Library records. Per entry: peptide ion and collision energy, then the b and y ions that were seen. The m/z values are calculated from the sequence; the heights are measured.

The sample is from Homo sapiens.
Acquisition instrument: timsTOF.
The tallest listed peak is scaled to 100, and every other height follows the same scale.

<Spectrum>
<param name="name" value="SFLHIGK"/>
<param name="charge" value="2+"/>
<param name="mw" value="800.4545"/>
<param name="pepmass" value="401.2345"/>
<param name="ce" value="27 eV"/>
<mz>714.430 567.361 485.251 454.277 348.192 317.218 235.108 204.134</mz>
<ab>41.9 39.1 21.8 100.0 21.8 56.9 55.8 51.2</ab>
<label>"y6" "y5" "b4" "y4" "b3" "y3" "b2" "y2"</label>
</Spectrum>

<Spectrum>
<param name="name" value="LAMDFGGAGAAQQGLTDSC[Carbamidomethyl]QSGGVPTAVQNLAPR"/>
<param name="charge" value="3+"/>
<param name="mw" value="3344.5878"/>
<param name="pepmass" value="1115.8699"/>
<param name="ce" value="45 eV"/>
<mz>1388.663 1192.585 1090.499 1066.600 1036.016 979.473 962.440 820.366 763.344 635.286 578.264 533.804 272.172</mz>
<ab>56.8 79.6 64.8 67.1 85.2 51.1 69.3 26.1 100.0 34.1 65.9 100.0 44.3</ab>
<label>"b15" "y23++" "b12" "y10" "y20++" "y19++" "b11" "b9" "b8" "b6" "b5" "y10++" "y2"</label>
</Spectrum>

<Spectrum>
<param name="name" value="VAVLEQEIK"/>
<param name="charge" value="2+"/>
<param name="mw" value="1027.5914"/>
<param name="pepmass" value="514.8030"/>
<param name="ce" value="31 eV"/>
<mz>929.530 858.493 759.425 646.341 389.239 270.181</mz>
<ab>12.7 100.0 34.5 51.5 32.7 46.1</ab>
<label>"y8" "y7" "y6" "y5" "y3" "b3"</label>
</Spectrum>

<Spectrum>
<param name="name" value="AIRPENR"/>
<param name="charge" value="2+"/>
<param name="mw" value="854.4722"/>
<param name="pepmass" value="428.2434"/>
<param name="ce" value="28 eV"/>
<mz>784.442 681.368 671.358 567.325 515.257 438.282 418.204 341.230 289.162</mz>
<ab>5.1 23.6 4.3 22.5 100.0 5.9 3.8 17.1 17.3</ab>
<label>"y6" "b6" "y5" "b5" "y4" "b4" "y3" "b3" "y2"</label>
</Spectrum>

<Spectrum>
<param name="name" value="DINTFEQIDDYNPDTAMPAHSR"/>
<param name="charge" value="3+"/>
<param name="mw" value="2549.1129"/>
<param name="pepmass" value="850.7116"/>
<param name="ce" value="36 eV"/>
<mz>1161.508 1104.487 1082.505 1053.963 980.429 915.907 870.425 851.878 848.378 795.336 769.377 720.320 698.340 567.300 541.756 444.209 343.161</mz>
<ab>36.6 33.0 85.7 44.7 74.1 86.6 60.7 57.1 9.8 79.4 18.8 46.4 30.3 73.2 71.4 47.3 100.0</ab>
<label>"y20++" "y19++" "y10" "y18++" "y17++" "y16++" "y8" "y15++" "b7" "y14++" "y7" "b6" "y6" "y5" "y10++" "b4" "b3"</label>
</Spectrum>

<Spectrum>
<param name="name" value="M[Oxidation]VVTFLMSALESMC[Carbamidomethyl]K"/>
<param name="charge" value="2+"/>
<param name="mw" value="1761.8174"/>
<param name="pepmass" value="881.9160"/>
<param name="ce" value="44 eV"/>
<mz>1417.652 1238.616 1169.536 1056.452 996.489 925.452 925.412 838.420 838.380 767.343 707.380 654.259 594.296 525.216 447.227 438.184 346.180 307.143 247.111</mz>
<ab>14.9 14.9 19.3 29.7 18.1 61.9 34.1 8.8 14.5 23.7 35.7 38.2 28.9 18.9 18.1 49.8 39.0 25.3 100.0</ab>
<label>"y12" "b11" "y10" "y9" "b9" "b8" "y8" "b7" "y7" "y6" "b6" "y5" "b5" "y4" "b4" "y3" "b3" "y2" "b2"</label>
</Spectrum>

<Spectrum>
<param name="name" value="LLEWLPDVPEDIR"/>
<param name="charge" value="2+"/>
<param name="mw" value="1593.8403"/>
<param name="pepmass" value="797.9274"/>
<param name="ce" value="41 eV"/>
<mz>940.473 867.461 728.394 655.381 542.297 356.218</mz>
<ab>39.6 94.8 24.0 41.7 95.8 100.0</ab>
<label>"y8" "b7" "y6" "b5" "b4" "b3"</label>
</Spectrum>

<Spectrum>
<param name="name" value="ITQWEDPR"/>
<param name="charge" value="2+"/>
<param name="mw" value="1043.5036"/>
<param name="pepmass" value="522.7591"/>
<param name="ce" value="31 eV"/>
<mz>931.427 870.399 830.379 702.321 658.320 529.277 516.241 343.198 272.172 215.139</mz>
<ab>84.0 37.4 31.3 63.4 38.2 36.6 100.0 20.6 93.1 64.9</ab>
<label>"y7" "b7" "y6" "y5" "b5" "b4" "y4" "b3" "y2" "b2"</label>
</Spectrum>

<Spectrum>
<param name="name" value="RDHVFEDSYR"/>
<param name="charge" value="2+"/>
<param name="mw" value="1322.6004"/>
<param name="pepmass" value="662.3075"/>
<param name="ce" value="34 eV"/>
<mz>1167.506 1052.480 986.433 915.421 899.401 784.374 669.284 540.241 508.263 425.214 409.194 272.135</mz>
<ab>63.3 35.8 23.3 85.0 46.7 36.7 42.5 100.0 50.8 53.3 44.2 55.8</ab>
<label>"y9" "y8" "b8" "y7" "b7" "b6" "y5" "y4" "b4" "y3" "b3" "b2"</label>
</Spectrum>

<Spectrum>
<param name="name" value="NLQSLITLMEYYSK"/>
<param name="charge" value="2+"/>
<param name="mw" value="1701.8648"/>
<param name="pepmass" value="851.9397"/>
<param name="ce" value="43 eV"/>
<mz>1260.654 1147.570 1143.608 1034.486 1014.565 933.439 820.355 770.441 689.314 669.393 560.271 556.309 443.225 356.193</mz>
<ab>24.5 6.0 26.5 27.8 100.0 31.1 35.1 6.0 7.9 64.3 39.7 33.8 16.6 70.2</ab>
<label>"y10" "y9" "b10" "y8" "b9" "y7" "y6" "b7" "y5" "b6" "y4" "b5" "b4" "b3"</label>
</Spectrum>

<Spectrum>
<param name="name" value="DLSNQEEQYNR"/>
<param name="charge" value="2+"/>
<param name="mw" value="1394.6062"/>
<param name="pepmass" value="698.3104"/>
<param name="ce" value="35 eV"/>
<mz>1167.503 1107.459 1080.470 966.428 944.396 838.369 816.337 709.326 687.294 580.284 558.252 452.225 430.193 316.150 229.118</mz>
<ab>28.4 29.7 41.3 49.0 54.2 26.4 26.4 60.6 52.9 100.0 60.6 45.2 61.3 37.4 55.5</ab>
<label>"y9" "b9" "y8" "y7" "b8" "y6" "b7" "y5" "b6" "y4" "b5" "y3" "b4" "b3" "b2"</label>
</Spectrum>

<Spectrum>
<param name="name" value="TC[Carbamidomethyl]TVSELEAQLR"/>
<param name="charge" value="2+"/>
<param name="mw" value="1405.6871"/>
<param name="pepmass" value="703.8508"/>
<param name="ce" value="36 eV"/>
<mz>1145.616 1044.568 945.500 858.468 729.425 616.341 487.299 462.202 416.262 363.133</mz>
<ab>87.4 21.9 47.1 37.8 33.6 55.5 34.4 69.7 100.0 55.5</ab>
<label>"y10" "y9" "y8" "y7" "y6" "y5" "y4" "b4" "y3" "b3"</label>
</Spectrum>

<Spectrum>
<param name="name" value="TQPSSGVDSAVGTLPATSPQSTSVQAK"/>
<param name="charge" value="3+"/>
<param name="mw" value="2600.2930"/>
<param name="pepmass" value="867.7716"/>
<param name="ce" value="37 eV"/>
<mz>1397.691 1301.670 1300.638 1204.617 1133.580 1086.506 1032.532 1029.485 945.500 930.416 915.484 848.447 772.347 758.404 657.320 651.338 633.357 532.309 473.254 445.277 346.208 230.114 218.150</mz>
<ab>41.2 55.0 32.1 19.8 19.8 42.8 51.9 18.3 50.4 17.6 55.0 55.0 33.6 87.8 42.0 100.0 34.4 32.8 68.7 42.0 49.6 70.3 39.7</ab>
<label>"b15" "y13" "b14" "y12" "y11" "b12" "y10" "b11" "y9" "b10" "y19++" "y8" "b8" "y15++" "b7" "y13++" "y6" "y5" "y9++" "y4" "y3" "b2" "y2"</label>
</Spectrum>

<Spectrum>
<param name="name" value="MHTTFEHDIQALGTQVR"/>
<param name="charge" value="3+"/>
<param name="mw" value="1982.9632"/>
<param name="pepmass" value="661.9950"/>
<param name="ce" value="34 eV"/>
<mz>1112.483 1100.606 999.399 985.579 872.495 858.439 807.915 747.313 744.436 673.399 656.293 620.774 619.336 560.315 556.745 503.294 500.203 442.690 402.246 370.154 269.107</mz>
<ab>44.0 51.5 6.7 40.3 39.6 36.6 46.3 42.5 100.0 94.0 62.7 73.1 15.7 99.3 45.5 26.1 82.1 75.4 70.9 47.0 55.2</ab>
<label>"b9" "y10" "b8" "y9" "y8" "y15++" "y14++" "b6" "y7" "y6" "b11++" "b10++" "y11++" "y5" "b9++" "y4" "b8++" "b7++" "y3" "b3" "b2"</label>
</Spectrum>